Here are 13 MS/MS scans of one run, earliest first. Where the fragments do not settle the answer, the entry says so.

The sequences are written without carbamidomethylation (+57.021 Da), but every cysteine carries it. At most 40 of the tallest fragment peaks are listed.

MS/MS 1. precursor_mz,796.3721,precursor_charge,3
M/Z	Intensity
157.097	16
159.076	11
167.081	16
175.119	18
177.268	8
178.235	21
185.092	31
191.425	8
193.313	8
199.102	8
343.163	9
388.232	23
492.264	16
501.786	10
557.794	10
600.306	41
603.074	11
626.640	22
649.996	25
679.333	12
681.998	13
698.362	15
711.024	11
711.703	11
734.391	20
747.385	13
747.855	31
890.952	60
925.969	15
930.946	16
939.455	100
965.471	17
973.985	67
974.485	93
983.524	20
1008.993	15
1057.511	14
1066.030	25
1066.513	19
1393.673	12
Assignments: 175.119 (y1 +R), 388.232 (y3 +VN), 600.306 (y5 +PD), 983.524 (y9), 492.264 (y9++), 734.391 (y13++), 890.952 (y16++ +PSE), 1066.513 (y19++ +SPS(ph)), 159.076 (b2 +AS), 343.163 (b4 +PS), 973.985 (y18-H3PO4++), 1066.030 (y20-H3PO4++), 974.485 (y18-H3PO4++ M+1)
Possible identities:
#1 ASPSPS(ph)PSEARQEPASKPDVNR - 90%
Calculated mass: 2386.0914 Da; Matched intensity: 46%; Bond coverage: 9 of 21; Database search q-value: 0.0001; Protein match: Proline-rich transmembrane protein 2 (Prrt2, E9PUL5); Location: 97-118; Neutral mass: 2386.094 Da

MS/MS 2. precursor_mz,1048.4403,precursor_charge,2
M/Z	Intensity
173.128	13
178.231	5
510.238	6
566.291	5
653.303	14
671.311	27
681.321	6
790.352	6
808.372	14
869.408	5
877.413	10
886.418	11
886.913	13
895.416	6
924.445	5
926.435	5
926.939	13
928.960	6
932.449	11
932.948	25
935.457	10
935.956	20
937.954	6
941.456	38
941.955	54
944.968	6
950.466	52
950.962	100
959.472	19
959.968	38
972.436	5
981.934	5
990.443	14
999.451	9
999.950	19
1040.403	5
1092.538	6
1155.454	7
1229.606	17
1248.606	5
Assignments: 510.238 (y4), 808.372 (y8), 790.352 (y8-H2O), 1229.606 (y12-H3PO4), 671.311 (b6-H3PO4), 999.451 (prec-H3PO4++), 999.950 (prec-H3PO4++ M+1)
Possible identities:
#1 ENRTST(ph)PVRS(ph)PGGSTMMK - 35%
#2 ENRTS(ph)TPVRS(ph)PGGSTMMK - 15%
#3 ENRT(ph)STPVRS(ph)PGGSTMMK - 10%
The site of the modification is ambiguous.
Neutral mass: 2094.866 Da

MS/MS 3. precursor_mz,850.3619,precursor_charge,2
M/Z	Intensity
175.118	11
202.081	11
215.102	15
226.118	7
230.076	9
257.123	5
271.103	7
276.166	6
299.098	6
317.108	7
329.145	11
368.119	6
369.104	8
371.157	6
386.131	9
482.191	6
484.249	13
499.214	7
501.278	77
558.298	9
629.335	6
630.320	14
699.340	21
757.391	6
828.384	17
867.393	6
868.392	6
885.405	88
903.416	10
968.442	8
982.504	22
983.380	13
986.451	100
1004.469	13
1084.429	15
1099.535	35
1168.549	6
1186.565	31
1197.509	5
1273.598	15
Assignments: 175.118 (y1 +R), 276.166 (y2 +T), 501.278 (y4 +PQ), 630.320 (y5 +E), 983.380 (y8 +GES(ph)), 1084.429 (y9 +T), 1197.509 (y10 +L), 215.102 (b2 +VD), 329.145 (b3 +N), 484.249 (y4-NH3), 828.384 (y7-H3PO4), 986.451 (y9-H3PO4), 1099.535 (y10-H3PO4), 1186.565 (y11-H3PO4), 1273.598 (y12-H3PO4), 202.081 (int(NS)), 230.076 (int(DN)), 299.098 (int(DNS-H2O)), 317.108 (int(DNS))
Possible identities:
#1 VDNSSLTGES(ph)EPQTR - 99%
Calculated mass: 1698.7098 Da; Matched intensity: 61%; Bond coverage: 9 of 14; Neutral mass: 1698.709 Da
Apparently also in the isolation window: QPQTQQQQQQQQQQQGLGQQAPQQAPSQAR (4+), giving 226.118 (b2), 558.298 (y5), 629.335 (y6), 757.391 (y7), 982.504 (y9)

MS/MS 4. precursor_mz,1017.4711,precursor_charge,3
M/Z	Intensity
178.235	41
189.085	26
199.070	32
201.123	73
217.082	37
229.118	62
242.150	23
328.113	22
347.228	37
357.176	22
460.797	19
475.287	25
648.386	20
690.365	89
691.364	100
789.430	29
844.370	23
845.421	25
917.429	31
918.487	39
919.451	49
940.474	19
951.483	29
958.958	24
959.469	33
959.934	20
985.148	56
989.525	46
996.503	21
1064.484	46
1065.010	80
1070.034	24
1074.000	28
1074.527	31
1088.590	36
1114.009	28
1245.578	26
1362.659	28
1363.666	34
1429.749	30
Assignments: 347.228 (y3 +SLK), 475.287 (y4 +Q), 691.364 (y6 +SE), 918.487 (y8 +NL), 989.525 (y9 +A), 1088.590 (y10 +V), 1429.749 (y15), 229.118 (b2 +VE), 1362.659 (y27-H3PO4++), 201.123 (a2)
Possible identities:
#1 VESEES(ph)GDEEGKKHGGGGIVANLSEQSLK - 45%
#2 VES(ph)EESGDEEGKKHGGGGIVANLSEQSLK - 45%
The site of the modification is ambiguous.
Protein match: Protein phosphatase 1 regulatory subunit 7 (Ppp1r7, Q3UM45); Location: 22-50; Neutral mass: 3049.391 Da

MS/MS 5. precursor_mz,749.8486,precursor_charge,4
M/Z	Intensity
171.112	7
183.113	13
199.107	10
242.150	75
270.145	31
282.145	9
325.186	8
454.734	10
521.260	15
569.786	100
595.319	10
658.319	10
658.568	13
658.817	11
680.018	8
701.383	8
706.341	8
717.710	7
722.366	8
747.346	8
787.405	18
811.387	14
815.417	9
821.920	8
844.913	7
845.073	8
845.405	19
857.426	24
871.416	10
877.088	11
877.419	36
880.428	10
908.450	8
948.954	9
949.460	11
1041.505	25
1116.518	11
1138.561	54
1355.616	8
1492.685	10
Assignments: 815.417 (y7), 1041.505 (y9 +PE), 521.260 (y9++), 1138.561 (y10 +P), 569.786 (y10++), 722.366 (y13++ +PAH), 844.913 (y16++ +SGT), 880.428 (y17++ +A), 948.954 (y18++ +H), 706.341 (y20+++ +GY), 877.088 (y25+++), 871.416 (y17-H2O++), 270.145 (b3-H3PO4), 171.112 (int(PT-CO)), 199.107 (int(PT)), 949.460 (y18++ M+1)
Possible identities:
#1 S(ph)SLPTTVNGYHASGTPAHPPETAHMSLR - 40%
#2 SS(ph)LPTTVNGYHASGTPAHPPETAHMSLR - 30%
#3 SSLPTTVNGY(ph)HASGTPAHPPETAHMSLR - 10%
#4 SSLPTT(ph)VNGYHASGTPAHPPETAHMSLR - 5%
The site of the modification is ambiguous.
Protein match: Growth arrest-specific protein 7 (Gas7, Q60780); Location: 68-95; Neutral mass: 2995.365 Da

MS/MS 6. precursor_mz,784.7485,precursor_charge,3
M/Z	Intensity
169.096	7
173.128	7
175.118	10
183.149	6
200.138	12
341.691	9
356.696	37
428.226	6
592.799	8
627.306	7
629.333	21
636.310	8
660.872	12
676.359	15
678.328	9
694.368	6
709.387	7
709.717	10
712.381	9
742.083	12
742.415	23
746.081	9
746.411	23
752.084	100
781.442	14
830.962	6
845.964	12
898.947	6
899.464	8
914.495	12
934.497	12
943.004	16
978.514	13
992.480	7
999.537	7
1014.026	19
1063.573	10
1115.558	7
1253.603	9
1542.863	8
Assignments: 175.118 (y1 +R), 934.497 (b9), 1542.863 (b15), 428.226 (y4-H3PO4), 712.381 (y6-H3PO4), 356.696 (y6-H3PO4++), 660.872 (y12-H3PO4++), 781.442 (y14-H3PO4++), 845.964 (y15-H3PO4++), 914.495 (y16-H3PO4++), 943.004 (y17-H3PO4++), 978.514 (y18-H3PO4++), 1014.026 (y19-H3PO4++), 1063.573 (y20-H3PO4++), 752.084 (prec-H3PO4+++)
Possible identities:
#1 KVAAGHELQPLAIVDQRPSS(ph)R - 55%
#2 KVAAGHELQPLAIVDQRPS(ph)SR - 45%
The site of the modification is ambiguous.
Protein match: Gap junction alpha-1 protein (Gja1, P23242); Location: 346-366; Neutral mass: 2351.224 Da

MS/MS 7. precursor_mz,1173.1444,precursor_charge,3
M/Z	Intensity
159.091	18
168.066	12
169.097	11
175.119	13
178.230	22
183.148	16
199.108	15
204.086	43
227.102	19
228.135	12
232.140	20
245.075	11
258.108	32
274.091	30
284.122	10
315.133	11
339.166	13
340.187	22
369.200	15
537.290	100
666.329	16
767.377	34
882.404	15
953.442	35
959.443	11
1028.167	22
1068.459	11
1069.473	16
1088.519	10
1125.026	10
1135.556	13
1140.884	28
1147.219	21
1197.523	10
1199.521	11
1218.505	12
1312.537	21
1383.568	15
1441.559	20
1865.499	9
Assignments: 175.119 (y1 +R), 232.140 (y2 +G), 369.200 (y3 +H), 537.290 (y5 +PA), 666.329 (y6 +E), 767.377 (y7 +T), 882.404 (y8 +D), 953.442 (y9 +A), 1068.459 (y10 +D), 1197.523 (y11 +E), 1312.537 (y12 +D), 258.108 (b3 +GAE), 1383.568 (y26-H3PO4++), 169.097 (int(PA)), 199.108 (int(PE-CO)), 227.102 (int(PE)), 245.075 (int(ED)), 284.122 (int(GPE)), 340.187 (int(EPL)), 159.091 (W immonium)
Possible identities:
#1 GAELGPEPLELS(ph)DSGDDAGWEDEDADTEPAHGR - 50%
#2 GAELGPEPLELSDS(ph)GDDAGWEDEDADTEPAHGR - 40%
The site of the modification is ambiguous.
Protein match: Protein arginine N-methyltransferase 3 (Prmt3, Q922H1); Location: 11-43; Neutral mass: 3516.411 Da

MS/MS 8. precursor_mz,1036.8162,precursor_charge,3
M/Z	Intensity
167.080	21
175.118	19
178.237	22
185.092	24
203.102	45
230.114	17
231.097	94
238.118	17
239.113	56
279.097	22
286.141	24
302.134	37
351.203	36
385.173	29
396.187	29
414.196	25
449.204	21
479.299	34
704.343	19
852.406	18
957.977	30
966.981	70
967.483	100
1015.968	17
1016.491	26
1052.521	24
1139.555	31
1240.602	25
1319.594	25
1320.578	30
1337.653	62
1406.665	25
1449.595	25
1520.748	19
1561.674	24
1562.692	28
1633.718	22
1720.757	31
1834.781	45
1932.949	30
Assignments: 351.203 (y3 +GFK), 479.299 (y4 +K), 852.406 (y7 +EED), 1052.521 (y9 +SL), 1139.555 (y10 +S), 1240.602 (y11 +T), 1337.653 (y12 +P), 1015.968 (y19++), 231.097 (b2 +TE), 302.134 (b3 +A), 1406.665 (y13-H3PO4), 1932.949 (y19-H3PO4), 966.981 (y19-H3PO4++), 385.173 (b4-H2O), 203.102 (a2), 167.080 (int(PS-H2O)), 185.092 (int(PS)), 230.114 (int(TQ)), 279.097 (int(DY)), 286.141 (int(GLD)), 414.196 (int(QGLD)), 449.204 (int(GLDY)), 967.483 (y19-H3PO4++ M+1)
Possible identities:
#1 TEATQGLDYVPSAGTIS(ph)PTSSLEEDKGFK - 80%
#2 TEATQGLDYVPS(ph)AGTISPTSSLEEDKGFK - 5%
The site of the modification is ambiguous.
Protein match: Microtubule-associated protein 1A (Map1a, Q9QYR6); Location: 879-907; Neutral mass: 3107.427 Da

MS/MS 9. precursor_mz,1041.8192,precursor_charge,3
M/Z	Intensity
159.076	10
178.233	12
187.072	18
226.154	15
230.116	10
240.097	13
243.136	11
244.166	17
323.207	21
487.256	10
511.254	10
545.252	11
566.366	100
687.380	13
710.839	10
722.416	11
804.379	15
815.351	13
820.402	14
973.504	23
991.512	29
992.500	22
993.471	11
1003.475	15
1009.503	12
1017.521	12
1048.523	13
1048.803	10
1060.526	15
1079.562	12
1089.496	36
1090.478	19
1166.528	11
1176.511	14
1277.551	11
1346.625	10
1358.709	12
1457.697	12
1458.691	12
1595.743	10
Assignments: 244.166 (y2 +PK), 566.366 (y5 +PPK), 820.402 (y7 +SS(ph)), 1089.496 (y10 +PGD), 545.252 (y10++), 1346.625 (y13 +GLS), 187.072 (b2 +AD), 815.351 (b10), 226.154 (y2-H2O), 722.416 (y7-H3PO4), 991.512 (y10-H3PO4), 159.076 (a2), 243.136 (int(LE)), 323.207 (int(PPK))
Possible identities:
#1 ADSSSGGGPVFSSTGILEQGLSPGDSS(ph)PPKPK - 80%
#2 ADSSSGGGPVFSSTGILEQGLSPGDS(ph)SPPKPK - 10%
The site of the modification is ambiguous.
Protein match: Rho GTPase-activating protein 17 (Arhgap17, Q3UIA2); Location: 549-580; Neutral mass: 3122.436 Da

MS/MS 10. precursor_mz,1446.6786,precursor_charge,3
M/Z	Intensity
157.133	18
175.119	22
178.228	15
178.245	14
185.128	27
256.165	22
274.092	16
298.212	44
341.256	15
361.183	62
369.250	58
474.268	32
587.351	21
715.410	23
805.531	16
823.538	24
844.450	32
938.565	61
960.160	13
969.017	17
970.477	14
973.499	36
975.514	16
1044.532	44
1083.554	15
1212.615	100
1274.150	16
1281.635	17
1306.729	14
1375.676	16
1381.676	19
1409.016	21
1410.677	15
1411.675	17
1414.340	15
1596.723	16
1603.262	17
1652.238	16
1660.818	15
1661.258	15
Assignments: 175.119 (y1 +R), 361.183 (y3 +GE), 474.268 (y4 +L), 587.351 (y5 +L), 715.410 (y6 +Q), 844.450 (y7 +E), 973.499 (y8 +E), 1044.532 (y9 +A), 1212.615 (y11 +PA), 185.128 (b2 +IA), 298.212 (b3 +L), 369.250 (b4 +A), 823.538 (b8), 938.565 (b9 +D), 1306.729 (b13), 1281.635 (y12-H3PO4), 1410.677 (y13-H3PO4), 805.531 (b8-H2O), 157.133 (a2), 341.256 (a4), 256.165 (int(ALA)), 1411.675 (y13-H3PO4 M+1)
Possible identities:
#1 IALALNKVDGPDVALKDS(ph)DQVAQSDGEES(ph)PAAEEQLLGER - 50%
#2 IALALNKVDGPDVALKDSDQVAQS(ph)DGEES(ph)PAAEEQLLGER - 40%
The site of the modification is ambiguous.
Protein match: Protein transport protein Sec31A (Sec31a, Q3UPL0); Location: 503-542; Neutral mass: 4337.014 Da

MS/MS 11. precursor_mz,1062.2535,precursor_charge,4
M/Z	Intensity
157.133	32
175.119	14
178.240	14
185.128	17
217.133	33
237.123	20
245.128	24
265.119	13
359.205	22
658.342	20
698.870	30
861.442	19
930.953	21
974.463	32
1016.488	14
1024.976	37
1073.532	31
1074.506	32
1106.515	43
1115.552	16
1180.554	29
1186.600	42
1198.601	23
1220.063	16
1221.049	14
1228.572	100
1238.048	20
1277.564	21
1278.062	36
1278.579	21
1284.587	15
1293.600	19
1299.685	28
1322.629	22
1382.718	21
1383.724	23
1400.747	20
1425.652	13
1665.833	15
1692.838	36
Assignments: 175.119 (y1 +R), 359.205 (y3 +SP), 658.342 (y6 +LGE), 1277.564 (y21++), 185.128 (b2 +AI), 861.442 (b7), 1073.532 (b9 +PD), 1186.600 (b10 +L), 1299.685 (b11 +I), 1400.747 (b12 +T), 1692.838 (b14 +YE), 698.870 (y12-H3PO4++), 930.953 (y16-H3PO4++), 974.463 (y17-H3PO4++), 1024.976 (y18-H3PO4++), 1106.515 (y19-H3PO4++), 1228.572 (y21-H3PO4++), 1382.718 (b12-H2O), 1383.724 (b12-NH3), 157.133 (a2), 217.133 (int(PF-CO)), 237.123 (int(TY-CO)), 245.128 (int(PF)), 265.119 (int(TY)), 1278.062 (y21++ M+1)
Possible identities:
#1 AIYDIERPDLITYEPFYTSGYEDKQERQS(ph)LGESPR - 80%
Neutral mass: 4244.985 Da

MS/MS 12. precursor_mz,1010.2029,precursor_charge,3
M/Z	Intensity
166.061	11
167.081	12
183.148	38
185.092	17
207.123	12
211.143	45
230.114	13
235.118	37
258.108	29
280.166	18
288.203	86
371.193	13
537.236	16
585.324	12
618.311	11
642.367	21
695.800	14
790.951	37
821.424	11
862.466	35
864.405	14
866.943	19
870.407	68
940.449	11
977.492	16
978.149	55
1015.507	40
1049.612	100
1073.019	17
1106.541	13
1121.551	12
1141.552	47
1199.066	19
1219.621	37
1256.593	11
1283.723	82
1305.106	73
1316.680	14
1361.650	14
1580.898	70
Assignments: 1049.612 (y10), 1283.723 (y12 +PH), 642.367 (y12++), 1580.898 (y15 +PSI), 790.951 (y15++), 258.108 (b2 +QE), 371.193 (b3 +I), 585.324 (y11-NH3++), 940.449 (b9-H3PO4), 230.114 (a2)
Possible identities:
#1 QEINS(ph)PTSTVVVIPSIPHPSLNHGLLAK - 50%
Neutral mass: 3027.587 Da

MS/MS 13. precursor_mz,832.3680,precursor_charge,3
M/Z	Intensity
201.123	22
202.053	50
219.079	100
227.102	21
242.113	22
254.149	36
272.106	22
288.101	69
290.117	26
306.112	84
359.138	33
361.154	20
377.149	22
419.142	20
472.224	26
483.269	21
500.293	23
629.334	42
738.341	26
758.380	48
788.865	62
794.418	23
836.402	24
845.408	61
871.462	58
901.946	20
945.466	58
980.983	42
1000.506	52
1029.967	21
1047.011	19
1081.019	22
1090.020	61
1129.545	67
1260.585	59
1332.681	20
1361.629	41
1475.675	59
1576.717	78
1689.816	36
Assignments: 1029.967 (y17++), 219.079 (b2 +AM(ox)), 306.112 (b3 +S), 500.293 (y4-H3PO4), 629.334 (y5-H3PO4), 758.380 (y6-H3PO4), 871.462 (y7-H3PO4), 1000.506 (y8-H3PO4), 1129.545 (y9-H3PO4), 1260.585 (y10-H3PO4), 1361.629 (y11-H3PO4), 1475.675 (y12-H3PO4), 738.341 (y12-H3PO4++), 1576.717 (y13-H3PO4), 788.865 (y13-H3PO4++), 1689.816 (y14-H3PO4), 845.408 (y14-H3PO4++), 901.946 (y15-H3PO4++), 945.466 (y16-H3PO4++), 980.983 (y17-H3PO4++), 1090.020 (y19-H3PO4++), 242.113 (b3-CH4SO), 288.101 (b3-H2O), 419.142 (b4-H2O), 201.123 (int(SI)), 272.106 (int(SMA-H2O)), 290.117 (int(SMA)), 377.149 (int(SMAS))
Possible identities:
#1 AM(ox)SMASILTNTMEELEES(ph)RQK - 99%
Calculated mass: 2494.0791 Da; Matched intensity: 81%; Bond coverage: 3 of 20; Protein match: Sodium channel protein type 2 subunit alpha (Scn2a, B1AWN6); Location: 705-725; Neutral mass: 2494.082 Da

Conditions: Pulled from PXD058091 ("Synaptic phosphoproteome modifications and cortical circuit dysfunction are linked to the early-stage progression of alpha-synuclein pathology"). The sample material stems from Mus musculus. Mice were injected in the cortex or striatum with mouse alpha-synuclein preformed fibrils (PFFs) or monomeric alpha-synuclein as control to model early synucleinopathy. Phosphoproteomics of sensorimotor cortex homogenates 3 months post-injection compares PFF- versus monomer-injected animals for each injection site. Conditions of this sample: strain: C57; material: sensorimotor cortex homogenate; treatment: alpha-synuclein preformed fibrils; time: 3 months post-injection; extract: phosphopeptide enrichment (PolyMAC). The proteins underwent trypsin digestion. The spectra come from Orbitrap Fusion Lumos, and fragmentation was by HCD.